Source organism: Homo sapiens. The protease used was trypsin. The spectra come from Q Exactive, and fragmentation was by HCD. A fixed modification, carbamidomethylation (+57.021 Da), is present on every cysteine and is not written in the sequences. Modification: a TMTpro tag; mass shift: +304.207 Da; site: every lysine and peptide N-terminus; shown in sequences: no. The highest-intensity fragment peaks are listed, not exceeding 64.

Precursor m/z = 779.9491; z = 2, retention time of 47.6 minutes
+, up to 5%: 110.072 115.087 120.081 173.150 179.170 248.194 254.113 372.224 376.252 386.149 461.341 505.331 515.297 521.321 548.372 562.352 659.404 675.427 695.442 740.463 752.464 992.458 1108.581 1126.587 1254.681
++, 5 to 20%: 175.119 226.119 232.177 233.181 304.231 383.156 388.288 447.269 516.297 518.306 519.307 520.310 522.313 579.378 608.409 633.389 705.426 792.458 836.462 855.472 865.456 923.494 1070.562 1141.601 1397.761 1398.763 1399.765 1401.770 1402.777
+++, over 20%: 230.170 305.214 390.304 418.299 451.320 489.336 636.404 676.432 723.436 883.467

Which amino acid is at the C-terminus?
K, lysine.

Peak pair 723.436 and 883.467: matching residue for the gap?
The gap is 160.031, which matches cysteine (C) with carbamidomethylation, residue mass 160.031.

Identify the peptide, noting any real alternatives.
IAFSCPQK
Estimated probability: 0.99

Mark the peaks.
676.432 y3; 418.299 b1; 305.214 tag ion; 489.336 b2; 390.304 a1; 451.320 y1; 636.404 b3; 723.436 b4; 883.467 b5; 855.472 a5; 836.462 y4; 923.494 y5; 1141.601 y7; 608.409 a3; 1070.562 y6; 705.426 b4-H2O; 579.378 y2; 226.119 PQ internal; 865.456 b5-H2O; 120.081 immonium F; 695.442 a4; 1108.581 b7; 461.341 a2; 562.352 y2-NH3; 386.149 CPQ internal; 659.404 y3-NH3

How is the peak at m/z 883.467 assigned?
The signal at m/z 883.467 is annotated b5: the first 5 residues (IAFSC), charge 1+.

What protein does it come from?
Glyoxalase domain-containing protein 4 (GLOD4, Q9HC38), residues 217 to 224.